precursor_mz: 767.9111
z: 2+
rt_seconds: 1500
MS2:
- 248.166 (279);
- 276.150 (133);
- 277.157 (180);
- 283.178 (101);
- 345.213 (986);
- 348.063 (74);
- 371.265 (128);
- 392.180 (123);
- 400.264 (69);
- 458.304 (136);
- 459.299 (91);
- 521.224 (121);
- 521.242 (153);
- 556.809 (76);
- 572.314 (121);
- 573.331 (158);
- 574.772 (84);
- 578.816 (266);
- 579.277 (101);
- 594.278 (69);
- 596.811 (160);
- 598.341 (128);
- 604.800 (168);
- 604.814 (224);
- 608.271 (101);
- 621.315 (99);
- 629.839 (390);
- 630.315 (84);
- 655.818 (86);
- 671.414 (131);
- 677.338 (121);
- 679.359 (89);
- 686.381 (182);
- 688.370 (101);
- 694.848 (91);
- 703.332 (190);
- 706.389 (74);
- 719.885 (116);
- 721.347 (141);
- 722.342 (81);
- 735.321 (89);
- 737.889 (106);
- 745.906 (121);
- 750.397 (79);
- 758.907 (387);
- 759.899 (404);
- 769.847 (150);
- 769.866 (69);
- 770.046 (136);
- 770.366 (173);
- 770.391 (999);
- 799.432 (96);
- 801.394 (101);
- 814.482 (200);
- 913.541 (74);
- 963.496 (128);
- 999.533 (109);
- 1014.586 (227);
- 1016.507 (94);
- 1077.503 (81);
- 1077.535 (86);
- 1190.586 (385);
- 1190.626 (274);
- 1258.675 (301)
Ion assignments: {"345.213": "y3", "458.304": "y4", "686.381": "y6", "814.482": "y7", "913.541": "y8", "1014.586": "y9", "572.314": "y10++", "1258.675": "y11", "629.839": "y11++", "277.157": "b2", "392.180": "b3", "521.224": "b4", "721.347": "b6", "963.496": "b8", "1077.535": "b9", "1190.586": "b10", "694.848": "b12++", "621.315": "y11-NH3++", "703.332": "b6-H2O", "758.907": "precursor-H2O++"}
Candidate: YIDETVKNNIPTK
Estimated probability: 99%
Could also be: none
Modifications: none
Calculated mass: 1533.8039 Da
Precursor error: +2.5 ppm
Matched intensity: 41%
Backbone bonds with an ion: 10 of 12
Precursor neutral mass: 1533.808 Da
Specificity: one end was not made by the enzyme
Order not fixed by the main ion series: Y1-I2, P11-T12

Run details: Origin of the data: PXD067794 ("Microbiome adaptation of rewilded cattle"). Taxonomy: Bos taurus. Conditions of this sample: material: feces; setting: rewilded free-ranging herd, forest and coastal foraging; extract: microbial cell protein, in-gel tryptic digest. The proteins had been digested by trypsin. Acquisition instrument: timsTOF Pro.